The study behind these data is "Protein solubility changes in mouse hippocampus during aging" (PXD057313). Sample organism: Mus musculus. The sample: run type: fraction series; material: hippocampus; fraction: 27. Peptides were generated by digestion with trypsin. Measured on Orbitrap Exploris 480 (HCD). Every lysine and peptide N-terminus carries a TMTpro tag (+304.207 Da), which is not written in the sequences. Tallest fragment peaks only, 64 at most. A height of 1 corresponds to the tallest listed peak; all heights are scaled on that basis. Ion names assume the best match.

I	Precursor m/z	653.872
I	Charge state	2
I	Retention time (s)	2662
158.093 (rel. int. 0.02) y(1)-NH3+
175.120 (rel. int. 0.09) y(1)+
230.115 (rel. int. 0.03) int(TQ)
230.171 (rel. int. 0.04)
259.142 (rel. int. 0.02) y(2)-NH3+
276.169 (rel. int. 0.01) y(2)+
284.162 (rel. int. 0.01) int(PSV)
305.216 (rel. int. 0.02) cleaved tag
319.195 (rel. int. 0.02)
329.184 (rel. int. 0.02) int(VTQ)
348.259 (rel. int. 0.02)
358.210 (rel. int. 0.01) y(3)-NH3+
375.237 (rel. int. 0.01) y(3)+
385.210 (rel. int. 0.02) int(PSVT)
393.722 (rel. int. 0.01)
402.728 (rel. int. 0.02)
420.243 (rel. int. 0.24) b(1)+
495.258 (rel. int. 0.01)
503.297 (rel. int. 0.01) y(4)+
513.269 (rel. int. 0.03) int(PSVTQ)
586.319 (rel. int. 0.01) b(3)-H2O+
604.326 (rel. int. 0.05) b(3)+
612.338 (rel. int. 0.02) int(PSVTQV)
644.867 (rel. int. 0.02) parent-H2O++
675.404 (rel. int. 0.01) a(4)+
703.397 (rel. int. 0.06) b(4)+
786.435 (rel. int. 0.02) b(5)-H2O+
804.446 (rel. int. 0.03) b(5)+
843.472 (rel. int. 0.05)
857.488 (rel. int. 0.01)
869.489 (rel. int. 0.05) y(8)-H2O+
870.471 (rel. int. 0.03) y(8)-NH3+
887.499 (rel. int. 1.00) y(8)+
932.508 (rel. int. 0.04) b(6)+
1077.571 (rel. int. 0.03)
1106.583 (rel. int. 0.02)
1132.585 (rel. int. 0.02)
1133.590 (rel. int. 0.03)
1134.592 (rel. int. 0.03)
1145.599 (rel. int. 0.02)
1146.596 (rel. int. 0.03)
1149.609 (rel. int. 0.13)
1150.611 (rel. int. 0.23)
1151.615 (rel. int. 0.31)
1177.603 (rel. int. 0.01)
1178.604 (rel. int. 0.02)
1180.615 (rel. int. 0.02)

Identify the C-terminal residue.
It is arginine (R).

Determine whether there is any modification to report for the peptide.
Modifications to report: none.

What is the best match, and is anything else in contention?
DPSVTQVTR
Conf.: 99%

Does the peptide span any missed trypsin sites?
Missed cleavages: none.

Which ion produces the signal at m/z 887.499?
That's y(8)+ at m/z 887.499, in other words the last 8 residues (PSVTQVTR), charge 1+.